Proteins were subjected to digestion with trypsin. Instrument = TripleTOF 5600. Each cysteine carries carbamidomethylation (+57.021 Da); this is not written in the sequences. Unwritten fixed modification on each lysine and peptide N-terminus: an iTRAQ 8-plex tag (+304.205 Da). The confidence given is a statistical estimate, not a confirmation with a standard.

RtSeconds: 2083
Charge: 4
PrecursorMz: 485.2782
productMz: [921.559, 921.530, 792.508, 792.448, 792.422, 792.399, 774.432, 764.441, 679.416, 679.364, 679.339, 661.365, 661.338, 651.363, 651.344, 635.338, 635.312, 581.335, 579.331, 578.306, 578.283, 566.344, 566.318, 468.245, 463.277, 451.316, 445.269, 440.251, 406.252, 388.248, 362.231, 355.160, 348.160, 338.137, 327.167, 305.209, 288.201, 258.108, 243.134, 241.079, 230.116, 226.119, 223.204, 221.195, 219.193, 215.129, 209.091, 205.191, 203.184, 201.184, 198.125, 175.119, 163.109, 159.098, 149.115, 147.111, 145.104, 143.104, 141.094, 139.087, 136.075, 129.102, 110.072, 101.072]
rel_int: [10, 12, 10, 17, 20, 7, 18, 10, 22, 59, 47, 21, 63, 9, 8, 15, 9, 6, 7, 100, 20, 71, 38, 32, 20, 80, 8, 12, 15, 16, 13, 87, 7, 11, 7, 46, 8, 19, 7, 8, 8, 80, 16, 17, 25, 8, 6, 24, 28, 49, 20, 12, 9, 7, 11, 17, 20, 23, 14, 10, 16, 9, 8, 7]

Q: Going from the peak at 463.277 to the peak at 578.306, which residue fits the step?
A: The spacing comes out at 115.029. That corresponds to aspartate (D), residue mass 115.027.

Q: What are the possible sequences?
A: TGDTIPQELLDK (99%)

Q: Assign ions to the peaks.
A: {"b3": 578.31, "PQE internal": 355.16, "y1": 451.32, "y2": 566.34, "b4-H2O": 661.34, "b4": 679.36, "tag ion": 305.21, "IPQE internal": 468.25, "y3": 679.42, "b2": 463.28, "b5-H2O": 774.43, "b5": 792.45, "y4-NH3++": 388.25, "b1": 406.25, "TIPQ internal": 440.25, "y4": 792.51, "y5": 921.56, "a5": 764.44, "a4": 651.36, "b2-H2O": 445.27, "imm. Q": 101.07}